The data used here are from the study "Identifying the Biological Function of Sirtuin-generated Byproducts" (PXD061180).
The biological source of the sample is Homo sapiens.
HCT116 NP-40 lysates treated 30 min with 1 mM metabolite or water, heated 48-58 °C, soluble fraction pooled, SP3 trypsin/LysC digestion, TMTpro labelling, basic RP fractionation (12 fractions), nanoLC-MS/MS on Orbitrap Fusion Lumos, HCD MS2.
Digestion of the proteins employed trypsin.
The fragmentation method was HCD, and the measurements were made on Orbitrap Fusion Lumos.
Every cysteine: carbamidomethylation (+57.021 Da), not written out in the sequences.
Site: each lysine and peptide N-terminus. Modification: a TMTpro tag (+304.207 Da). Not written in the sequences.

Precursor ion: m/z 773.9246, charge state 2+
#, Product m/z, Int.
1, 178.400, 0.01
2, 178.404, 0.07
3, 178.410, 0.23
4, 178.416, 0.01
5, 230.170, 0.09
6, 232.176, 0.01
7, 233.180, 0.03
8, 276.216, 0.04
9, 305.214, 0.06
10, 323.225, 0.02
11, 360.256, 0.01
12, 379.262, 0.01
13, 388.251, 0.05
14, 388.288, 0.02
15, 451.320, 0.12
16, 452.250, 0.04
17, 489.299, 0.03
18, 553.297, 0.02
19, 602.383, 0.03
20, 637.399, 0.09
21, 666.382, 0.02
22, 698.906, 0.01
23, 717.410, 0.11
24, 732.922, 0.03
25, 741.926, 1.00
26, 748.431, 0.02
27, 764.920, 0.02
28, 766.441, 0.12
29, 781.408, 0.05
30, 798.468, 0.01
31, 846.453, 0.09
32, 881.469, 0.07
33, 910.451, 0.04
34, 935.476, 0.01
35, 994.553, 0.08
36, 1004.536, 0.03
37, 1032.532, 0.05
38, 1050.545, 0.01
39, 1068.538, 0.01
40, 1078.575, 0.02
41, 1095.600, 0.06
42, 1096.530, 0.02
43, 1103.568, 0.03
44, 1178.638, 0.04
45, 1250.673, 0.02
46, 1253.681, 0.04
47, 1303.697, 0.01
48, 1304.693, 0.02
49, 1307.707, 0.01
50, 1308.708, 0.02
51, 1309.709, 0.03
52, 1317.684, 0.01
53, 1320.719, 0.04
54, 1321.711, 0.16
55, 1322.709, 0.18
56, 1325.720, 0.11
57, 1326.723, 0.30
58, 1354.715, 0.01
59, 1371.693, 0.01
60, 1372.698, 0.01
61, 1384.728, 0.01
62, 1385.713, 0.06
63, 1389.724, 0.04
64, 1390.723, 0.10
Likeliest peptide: M(ox)TLDEWK - 0.99
PTMs: oxidation on M1
Molecular formula: C57[13C]14H113N11[15N]4O20S
Calculated monoisotopic mass: 1545.8358 Da
Share of listed intensity explained: 52%
Bond coverage: 6 of 6
Measured neutral mass: 1545.835 Da
Peptide ends: one end was not made by the enzyme
Stretches of unproven order: none
Assigned peaks:
y1: 451.320
y2: 637.399
y3: 766.441
y4: 881.469
y5: 994.553
y6: 1095.600
b1: 452.250
b2: 553.297
b3: 666.382
b4: 781.408
b5: 910.451
b6: 1096.530
y3-H2O: 748.431
y6-NH3: 1078.575
b2-CH4SO: 489.299
b3-CH4SO: 602.383
b4-CH4SO: 717.410
b5-CH4SO: 846.453
b6-CH4SO: 1032.532
a6: 1068.538
p-CH4SO²⁺: 741.926
p-H2O²⁺: 764.920
tag ion: 305.214